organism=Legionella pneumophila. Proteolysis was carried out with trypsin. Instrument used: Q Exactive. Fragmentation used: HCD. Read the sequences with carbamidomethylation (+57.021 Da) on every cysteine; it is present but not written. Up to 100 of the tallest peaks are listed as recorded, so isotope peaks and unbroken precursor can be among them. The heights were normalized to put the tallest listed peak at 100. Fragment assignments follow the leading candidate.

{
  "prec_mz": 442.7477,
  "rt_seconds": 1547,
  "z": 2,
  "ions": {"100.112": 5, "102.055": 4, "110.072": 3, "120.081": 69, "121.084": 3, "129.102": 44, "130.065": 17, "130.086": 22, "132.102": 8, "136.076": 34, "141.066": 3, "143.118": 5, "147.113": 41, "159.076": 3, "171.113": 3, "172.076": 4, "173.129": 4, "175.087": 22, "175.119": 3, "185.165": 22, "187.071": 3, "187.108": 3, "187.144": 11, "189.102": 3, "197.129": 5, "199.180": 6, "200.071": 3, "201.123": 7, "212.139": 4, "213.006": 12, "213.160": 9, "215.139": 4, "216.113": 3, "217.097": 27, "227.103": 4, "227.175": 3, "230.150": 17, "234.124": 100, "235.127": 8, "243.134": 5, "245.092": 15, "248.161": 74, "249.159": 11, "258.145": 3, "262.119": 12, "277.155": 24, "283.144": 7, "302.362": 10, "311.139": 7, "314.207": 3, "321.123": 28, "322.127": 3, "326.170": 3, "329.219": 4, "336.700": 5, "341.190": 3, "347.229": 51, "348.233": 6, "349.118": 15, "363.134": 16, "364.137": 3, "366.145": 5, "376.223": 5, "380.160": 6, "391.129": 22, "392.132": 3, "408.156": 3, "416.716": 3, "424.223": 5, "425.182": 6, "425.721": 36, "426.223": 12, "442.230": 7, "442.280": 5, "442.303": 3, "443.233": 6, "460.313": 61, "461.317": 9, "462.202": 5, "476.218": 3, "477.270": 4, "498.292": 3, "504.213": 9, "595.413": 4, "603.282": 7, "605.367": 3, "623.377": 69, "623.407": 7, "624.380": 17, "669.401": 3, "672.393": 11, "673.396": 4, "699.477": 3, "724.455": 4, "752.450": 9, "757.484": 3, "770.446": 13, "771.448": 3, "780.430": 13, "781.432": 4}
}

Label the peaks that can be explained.
y1: 147.113
y2: 248.161
y3: 347.229
y4: 460.313
y5: 623.377
y6: 770.446
b2: 262.119
b3: 425.182
y1-H2O: 129.102
y1-NH3: 130.086
y2-H2O: 230.150
y3-H2O: 329.219
y4-H2O: 442.303
y5-H2O: 605.367
b2-NH3: 245.092
b3-NH3: 408.156
a2: 234.124
int(VT-CO): 173.129
int(LV-CO): 185.165
int(VT): 201.123
int(LV): 213.160
int(YL-CO): 249.159
int(YL): 277.155
int(FY-CO): 283.144
int(FY): 311.139
int(LVT): 314.207
int(YLV): 376.223
int(FYL): 424.223
int(YLVT): 477.270
imm. F: 120.081
imm. Y: 136.076
imm. F 13C: 121.084
a2 13C: 235.127
y3 13C: 348.233
y4 13C: 461.317
y5 13C: 624.380
y6 13C: 771.448

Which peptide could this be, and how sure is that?
NFYLVTK (99%)

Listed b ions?
b2 and b3.

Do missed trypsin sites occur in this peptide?
Zero missed sites.